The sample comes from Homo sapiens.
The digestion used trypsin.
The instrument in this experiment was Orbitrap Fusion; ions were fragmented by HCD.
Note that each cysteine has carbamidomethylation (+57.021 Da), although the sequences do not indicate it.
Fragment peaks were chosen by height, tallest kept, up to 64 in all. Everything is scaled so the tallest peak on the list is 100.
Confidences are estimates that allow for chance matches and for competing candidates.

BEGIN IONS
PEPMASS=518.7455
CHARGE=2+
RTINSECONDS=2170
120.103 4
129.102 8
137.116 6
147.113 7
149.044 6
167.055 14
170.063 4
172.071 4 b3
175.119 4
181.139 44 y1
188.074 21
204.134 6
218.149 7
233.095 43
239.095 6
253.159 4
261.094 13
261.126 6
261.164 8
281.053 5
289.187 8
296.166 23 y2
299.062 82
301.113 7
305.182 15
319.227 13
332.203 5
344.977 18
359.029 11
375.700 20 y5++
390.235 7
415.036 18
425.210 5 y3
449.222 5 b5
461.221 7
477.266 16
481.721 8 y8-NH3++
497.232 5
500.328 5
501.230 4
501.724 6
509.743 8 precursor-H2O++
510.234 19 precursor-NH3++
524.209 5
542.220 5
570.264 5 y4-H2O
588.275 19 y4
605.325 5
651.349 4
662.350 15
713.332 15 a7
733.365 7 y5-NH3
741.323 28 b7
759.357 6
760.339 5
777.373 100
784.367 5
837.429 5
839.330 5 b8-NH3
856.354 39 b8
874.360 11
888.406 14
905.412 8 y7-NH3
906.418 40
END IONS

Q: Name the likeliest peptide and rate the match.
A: GGGDR(+6)YEDR(+6)
Confidence in the match: 99%